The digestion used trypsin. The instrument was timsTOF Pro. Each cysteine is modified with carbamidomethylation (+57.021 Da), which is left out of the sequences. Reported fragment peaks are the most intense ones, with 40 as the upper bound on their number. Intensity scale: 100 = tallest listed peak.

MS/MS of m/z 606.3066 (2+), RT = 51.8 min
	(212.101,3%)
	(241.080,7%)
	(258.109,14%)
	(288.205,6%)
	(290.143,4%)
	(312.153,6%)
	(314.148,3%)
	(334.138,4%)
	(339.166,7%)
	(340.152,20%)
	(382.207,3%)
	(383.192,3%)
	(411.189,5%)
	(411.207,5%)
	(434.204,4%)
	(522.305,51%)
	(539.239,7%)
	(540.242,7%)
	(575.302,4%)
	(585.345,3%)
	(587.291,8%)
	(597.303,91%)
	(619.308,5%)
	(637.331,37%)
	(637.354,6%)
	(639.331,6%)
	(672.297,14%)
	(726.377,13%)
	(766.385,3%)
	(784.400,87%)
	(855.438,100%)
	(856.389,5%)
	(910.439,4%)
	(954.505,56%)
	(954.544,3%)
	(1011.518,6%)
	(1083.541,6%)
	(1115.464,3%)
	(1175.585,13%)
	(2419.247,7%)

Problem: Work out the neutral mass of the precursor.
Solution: Taking the proton mass 1.00728 off the m/z and then multiplying by 2 gives 1210.599 Da.

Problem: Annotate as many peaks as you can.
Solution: 288.205 y2, 522.305 y4, 637.331 y5, 784.400 y6, 855.438 y7, 954.505 y8, 1083.541 y9, 258.109 b2, 766.385 y6-H2O, 241.080 b2-NH3, 339.166 b3-H2O, 340.152 b3-NH3, 411.189 b4-NH3, 672.297 b6-H2O, 597.303 p-H2O++, 334.138 internal AFD

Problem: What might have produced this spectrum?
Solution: QEVAFDYALR
ID confidence: 99%
Other possibilities: none

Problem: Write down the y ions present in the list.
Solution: y2, y4, y5, y6, y7, y8 and y9.